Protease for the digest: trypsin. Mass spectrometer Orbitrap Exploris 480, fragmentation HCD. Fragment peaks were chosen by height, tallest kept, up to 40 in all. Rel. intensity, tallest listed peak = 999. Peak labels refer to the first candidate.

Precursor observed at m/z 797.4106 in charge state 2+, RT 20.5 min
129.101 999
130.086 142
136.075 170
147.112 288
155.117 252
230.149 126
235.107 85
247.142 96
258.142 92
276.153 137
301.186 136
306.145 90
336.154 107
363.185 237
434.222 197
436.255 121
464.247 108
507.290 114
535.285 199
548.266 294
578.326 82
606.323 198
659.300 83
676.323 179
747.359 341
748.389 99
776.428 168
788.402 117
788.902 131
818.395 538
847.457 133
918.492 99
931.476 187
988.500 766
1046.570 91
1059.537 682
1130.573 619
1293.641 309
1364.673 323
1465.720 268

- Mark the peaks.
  {"y1": 147.112, "y2": 276.153, "y3": 363.185, "y4": 434.222, "y5": 548.266, "y6": 676.323, "y7": 747.359, "y8": 818.395, "y9": 931.476, "y10": 988.500, "y11": 1059.537, "y12": 1130.573, "y13": 1293.641, "y14": 1364.673, "y15": 1465.720, "b2": 230.149, "b3": 301.186, "b4": 464.247, "b5": 535.285, "b6": 606.323, "b8": 776.428, "b9": 847.457, "b10": 918.492, "y1-H2O": 129.101, "y1-NH3": 130.086, "y2-H2O": 258.142, "y6-NH3": 659.300, "a4": 436.255, "a5": 507.290, "a6": 578.326, "prec-H2O^2+": 788.402, "prec-NH3^2+": 788.902, "int(AY)": 235.107, "int(AYA)": 306.145, "int(TAY)": 336.154, "immonium Y": 136.075}

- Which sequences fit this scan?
  1) KTAYAAGLAAQNASEK	99%

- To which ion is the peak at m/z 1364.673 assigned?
  Identity of m/z 1364.673: y14 - the last 14 residues (AYAAGLAAQNASEK), charge 1+.

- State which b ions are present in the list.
  b2, b3, b4, b5, b6, b8, b9 and b10.